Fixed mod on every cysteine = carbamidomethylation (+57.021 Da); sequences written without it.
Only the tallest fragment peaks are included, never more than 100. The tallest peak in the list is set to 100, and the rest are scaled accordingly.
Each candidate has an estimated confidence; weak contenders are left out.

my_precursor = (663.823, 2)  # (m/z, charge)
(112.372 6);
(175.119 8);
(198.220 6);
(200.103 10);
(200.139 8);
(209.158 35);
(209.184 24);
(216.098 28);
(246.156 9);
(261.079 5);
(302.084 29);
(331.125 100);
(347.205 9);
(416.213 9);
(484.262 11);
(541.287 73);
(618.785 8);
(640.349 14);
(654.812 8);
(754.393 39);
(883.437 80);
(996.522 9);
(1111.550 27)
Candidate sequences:
- TNDIENVGHTAR	0.99
Calculated monoisotopic mass: 1325.6324 Da
Explained intensity: 75%
Observed mass: 1325.631 Da
Explained peaks:
m/z 175.119: y1+
m/z 216.098: b2+
m/z 246.156: y2+
m/z 331.125: b3+
m/z 347.205: y3+
m/z 484.262: y4+
m/z 541.287: y5+
m/z 640.349: y6+
m/z 654.812: precursor-H2O++
m/z 754.393: y7+
m/z 883.437: y8+
m/z 996.522: y9+
m/z 1111.550: y10+

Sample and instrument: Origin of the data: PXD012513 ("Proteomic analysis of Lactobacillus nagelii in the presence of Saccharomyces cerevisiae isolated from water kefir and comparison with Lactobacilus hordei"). Enzyme: trypsin. Precursors were fragmented using HCD; instrument: Q Exactive HF.